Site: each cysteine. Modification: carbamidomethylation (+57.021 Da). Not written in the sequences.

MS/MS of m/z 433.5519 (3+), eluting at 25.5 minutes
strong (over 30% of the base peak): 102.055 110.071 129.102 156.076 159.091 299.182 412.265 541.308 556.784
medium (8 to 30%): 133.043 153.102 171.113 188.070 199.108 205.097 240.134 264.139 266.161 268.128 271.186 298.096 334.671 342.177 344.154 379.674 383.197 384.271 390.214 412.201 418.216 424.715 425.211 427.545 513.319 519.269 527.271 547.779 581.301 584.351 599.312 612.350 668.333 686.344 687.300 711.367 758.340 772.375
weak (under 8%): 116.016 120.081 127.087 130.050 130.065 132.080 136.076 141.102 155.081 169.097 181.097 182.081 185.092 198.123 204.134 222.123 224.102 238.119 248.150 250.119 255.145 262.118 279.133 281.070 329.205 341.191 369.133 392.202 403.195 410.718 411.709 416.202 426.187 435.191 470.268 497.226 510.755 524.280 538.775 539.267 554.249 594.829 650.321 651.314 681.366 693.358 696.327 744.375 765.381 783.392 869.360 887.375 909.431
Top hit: RAALEACHKGW - 0.99
Theoretical neutral mass: 1297.6350 Da
Mass error: -0.8 ppm
Share of listed intensity explained: 50%
Bond coverage: 8 of 10
Protein match: Alcohol dehydrogenase class-3 (ADH5, P11766)
Taxon: Homo sapiens
Specificity: one end was not made by the enzyme
Peak assignments:
E immonium 102.055
H immonium 110.071
C(cam) immonium 133.043
W immonium 159.091
b4-NH3^2 198.123
y1 205.097
y2 262.118
y4^2 264.139
internal-HK 266.161
a3 271.186
internal-CH 298.096
b3 299.182
y5^2 344.154
internal-ACH 369.133
y6^2 379.674
a4 384.271
y3 390.214
b4 412.265
precursor-H2O^3 427.545
y7-H2O^2 435.191
internal-ACHK 497.226
b9-NH3^2 510.755
b9^2 519.269
b5-NH3 524.280
y4 527.271
b10-H2O^2 538.775
b10-NH3^2 539.267
b5 541.308
b10^2 547.779
a6 584.351
b6 612.350
y5 687.300
a7 744.375
y6 758.340
b7 772.375
y7 887.375
b8 909.431

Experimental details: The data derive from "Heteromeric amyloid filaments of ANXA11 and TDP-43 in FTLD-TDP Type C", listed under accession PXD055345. The biological source of the sample is Homo sapiens. The protease here was chymotrypsin. Acquisition: HCD on Q Exactive Plus.